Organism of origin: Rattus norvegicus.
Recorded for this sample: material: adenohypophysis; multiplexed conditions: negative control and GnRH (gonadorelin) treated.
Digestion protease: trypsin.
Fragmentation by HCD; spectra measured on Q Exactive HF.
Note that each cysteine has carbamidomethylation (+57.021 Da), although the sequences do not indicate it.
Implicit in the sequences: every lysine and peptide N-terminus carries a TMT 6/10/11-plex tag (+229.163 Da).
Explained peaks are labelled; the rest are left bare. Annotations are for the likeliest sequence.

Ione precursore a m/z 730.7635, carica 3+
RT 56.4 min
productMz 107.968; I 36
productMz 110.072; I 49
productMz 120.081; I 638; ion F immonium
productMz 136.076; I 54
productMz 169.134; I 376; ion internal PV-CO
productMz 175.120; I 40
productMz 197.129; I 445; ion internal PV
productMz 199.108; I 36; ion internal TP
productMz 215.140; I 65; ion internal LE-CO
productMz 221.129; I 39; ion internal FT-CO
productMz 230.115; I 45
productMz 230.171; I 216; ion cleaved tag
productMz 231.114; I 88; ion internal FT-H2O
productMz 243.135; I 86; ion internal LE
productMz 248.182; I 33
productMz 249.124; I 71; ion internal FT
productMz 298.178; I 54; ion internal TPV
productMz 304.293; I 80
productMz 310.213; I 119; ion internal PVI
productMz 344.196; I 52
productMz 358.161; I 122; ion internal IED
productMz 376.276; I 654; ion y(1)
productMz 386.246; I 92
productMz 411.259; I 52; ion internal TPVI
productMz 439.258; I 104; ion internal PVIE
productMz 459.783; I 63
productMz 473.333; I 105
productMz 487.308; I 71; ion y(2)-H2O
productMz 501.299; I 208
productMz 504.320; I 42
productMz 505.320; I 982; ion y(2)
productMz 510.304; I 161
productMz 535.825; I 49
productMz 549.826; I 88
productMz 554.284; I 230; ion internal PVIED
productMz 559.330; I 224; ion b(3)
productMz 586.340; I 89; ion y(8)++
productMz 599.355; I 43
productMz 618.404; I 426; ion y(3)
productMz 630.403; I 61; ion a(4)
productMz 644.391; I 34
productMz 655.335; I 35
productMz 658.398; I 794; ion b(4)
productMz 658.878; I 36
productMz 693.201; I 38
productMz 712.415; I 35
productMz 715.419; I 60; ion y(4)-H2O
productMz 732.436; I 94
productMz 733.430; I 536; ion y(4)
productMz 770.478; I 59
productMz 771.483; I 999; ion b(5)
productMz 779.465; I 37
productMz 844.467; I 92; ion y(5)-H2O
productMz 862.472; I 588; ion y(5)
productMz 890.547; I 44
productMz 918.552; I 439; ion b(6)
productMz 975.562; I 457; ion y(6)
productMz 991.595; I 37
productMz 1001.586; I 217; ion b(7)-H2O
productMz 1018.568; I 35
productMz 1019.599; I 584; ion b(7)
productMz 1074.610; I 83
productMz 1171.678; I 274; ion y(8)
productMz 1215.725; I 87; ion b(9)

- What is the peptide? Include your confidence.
    SLEVIFTPVIEDIEK (0.99)

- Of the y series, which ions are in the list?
  y1, y2, y3, y4, y5, y6 and y8.

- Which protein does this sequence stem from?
  Vascular cell adhesion protein 1 (Vcam1, P29534), residues 177 to 191.